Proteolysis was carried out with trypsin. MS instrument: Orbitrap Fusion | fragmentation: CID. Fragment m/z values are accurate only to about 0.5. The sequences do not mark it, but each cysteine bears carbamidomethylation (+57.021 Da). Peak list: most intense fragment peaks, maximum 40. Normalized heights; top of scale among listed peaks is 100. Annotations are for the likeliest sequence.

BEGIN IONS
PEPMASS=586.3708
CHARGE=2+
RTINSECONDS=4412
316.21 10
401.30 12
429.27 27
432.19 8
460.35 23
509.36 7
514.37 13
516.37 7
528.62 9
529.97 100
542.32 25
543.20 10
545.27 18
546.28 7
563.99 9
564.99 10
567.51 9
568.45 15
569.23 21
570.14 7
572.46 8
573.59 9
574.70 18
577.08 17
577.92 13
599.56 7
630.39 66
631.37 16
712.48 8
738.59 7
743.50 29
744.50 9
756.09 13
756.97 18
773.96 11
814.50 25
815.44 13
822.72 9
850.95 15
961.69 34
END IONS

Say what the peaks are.
460.35 y4, 630.39 y6 +GI, 743.50 y7 +L, 814.50 y8 +A, 961.69 y9 +F, 529.97 y10^2 +P, 429.27 b4, 542.32 b5 +L, 599.56 b6 +G, 712.48 b7 +I, 401.30 a4, 514.37 a5, 543.20 b5 13C, 631.37 y6 13C, 744.50 y7 13C, 815.44 y8 13C

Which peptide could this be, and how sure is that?
IPFALGIIATR
How sure: almost certain

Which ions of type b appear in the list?
b4, b5, b6 and b7.

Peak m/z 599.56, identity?
m/z 599.56, ion b6, the first 6 residues (IPFALG), charge 1+.

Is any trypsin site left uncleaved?
None were missed.